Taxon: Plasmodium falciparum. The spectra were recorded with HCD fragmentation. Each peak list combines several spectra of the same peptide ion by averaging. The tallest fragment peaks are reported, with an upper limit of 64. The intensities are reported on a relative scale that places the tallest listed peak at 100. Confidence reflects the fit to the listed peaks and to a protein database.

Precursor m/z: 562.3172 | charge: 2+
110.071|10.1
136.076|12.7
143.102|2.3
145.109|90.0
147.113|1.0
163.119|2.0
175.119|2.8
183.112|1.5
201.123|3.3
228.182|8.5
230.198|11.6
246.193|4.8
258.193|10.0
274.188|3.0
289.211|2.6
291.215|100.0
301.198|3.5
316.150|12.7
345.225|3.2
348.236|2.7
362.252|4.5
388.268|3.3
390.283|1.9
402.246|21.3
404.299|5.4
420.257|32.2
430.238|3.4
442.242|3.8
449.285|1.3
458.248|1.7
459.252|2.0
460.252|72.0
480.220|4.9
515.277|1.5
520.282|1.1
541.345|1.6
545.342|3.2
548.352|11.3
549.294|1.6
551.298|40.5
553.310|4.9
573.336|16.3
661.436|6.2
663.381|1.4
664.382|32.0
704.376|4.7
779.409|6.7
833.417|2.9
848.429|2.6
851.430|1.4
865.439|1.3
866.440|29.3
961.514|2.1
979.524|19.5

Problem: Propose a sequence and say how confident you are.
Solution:
#1 (+144.10)-ISDIMEK(+144.10) (prob. 0.99)

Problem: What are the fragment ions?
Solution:
- 291.215: y1
- 420.257: y2
- 551.298: y3
- 664.382: y4
- 779.409: y5
- 866.440: y6
- 258.193: b1
- 345.225: b2
- 460.252: b3
- 573.336: b4
- 704.376: b5
- 833.417: b6
- 274.188: y1-NH3
- 402.246: y2-H2O
- 848.429: y6-H2O
- 442.242: b3-H2O
- 230.198: a1
- 545.342: a4
- 553.310: parent-H2O++
- 316.150: int. SDI
- 145.109: intact tag

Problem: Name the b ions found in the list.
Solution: b1, b2, b3, b4, b5 and b6.

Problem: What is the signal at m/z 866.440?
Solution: The ion y6 accounts for m/z 866.440: the last 6 residues (SDIMEK), charge 1+.